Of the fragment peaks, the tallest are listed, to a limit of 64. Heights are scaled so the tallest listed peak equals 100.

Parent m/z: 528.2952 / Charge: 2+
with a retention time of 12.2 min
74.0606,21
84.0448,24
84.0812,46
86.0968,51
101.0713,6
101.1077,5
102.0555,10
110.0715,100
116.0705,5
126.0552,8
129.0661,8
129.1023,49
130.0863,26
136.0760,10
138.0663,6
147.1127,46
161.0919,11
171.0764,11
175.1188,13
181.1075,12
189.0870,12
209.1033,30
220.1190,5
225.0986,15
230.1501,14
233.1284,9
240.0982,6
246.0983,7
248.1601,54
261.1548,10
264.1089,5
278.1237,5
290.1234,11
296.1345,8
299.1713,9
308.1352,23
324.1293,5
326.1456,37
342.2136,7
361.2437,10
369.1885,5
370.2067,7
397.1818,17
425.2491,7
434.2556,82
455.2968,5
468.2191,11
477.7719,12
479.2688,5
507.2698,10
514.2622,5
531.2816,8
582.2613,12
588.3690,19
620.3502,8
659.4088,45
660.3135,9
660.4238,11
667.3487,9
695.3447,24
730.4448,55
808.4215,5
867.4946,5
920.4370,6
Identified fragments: 147.1127 (y1); 248.1601 (y2); 361.2437 (y3); 588.3690 (y6); 659.4088 (y7); 730.4448 (y8); 434.2556 (y9²⁺); 477.7719 (y10²⁺); 189.0870 (b2); 326.1456 (b3); 397.1818 (b4); 468.2191 (b5); 582.2613 (b7); 695.3447 (b8); 129.1023 (y1-H2O); 130.0863 (y1-NH3); 230.1501 (y2-H2O); 425.2491 (y9-H2O²⁺); 171.0764 (b2-H2O); 308.1352 (b3-H2O); 74.0606 (a1); 161.0919 (a2); 369.1885 (a4); 667.3487 (a8); 101.0713 (int AG-CO); 129.0661 (int AG); 181.1075 (int HA-CO); 209.1033 (int HA); 225.0986 (int SH); 278.1237 (int SHA-H2O); 296.1345 (int SHA); 299.1713 (int AGGL); 84.0812 (immonium K-NH3); 86.0968 (immonium L/I); 101.1077 (immonium K); 110.0715 (immonium H)
First choice: TSHAAGGLLTK
Assignment confidence: 0.99
Molecular formula: C45H78N14O15; Monoisotopic mass: 1054.5771 Da; Error: -1.2 ppm; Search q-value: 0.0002; Source protein: Hemolectin (Hml, Q9U5D0); Location: 102-112; Measured neutral mass: 1054.576 Da

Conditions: Organism(s): Drosophila melanogaster. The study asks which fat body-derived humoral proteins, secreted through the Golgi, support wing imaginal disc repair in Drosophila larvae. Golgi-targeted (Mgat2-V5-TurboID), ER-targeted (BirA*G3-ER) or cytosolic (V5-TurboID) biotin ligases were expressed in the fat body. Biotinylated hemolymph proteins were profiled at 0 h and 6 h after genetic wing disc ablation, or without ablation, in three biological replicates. Sample details: material: larval hemolymph; genotype: fat body Mgat2-V5-TurboID (Golgi-targeted); treatment: wing disc ablation. Proteins were digested with trypsin. Acquisition details: instrument Q Exactive, fragmentation HCD.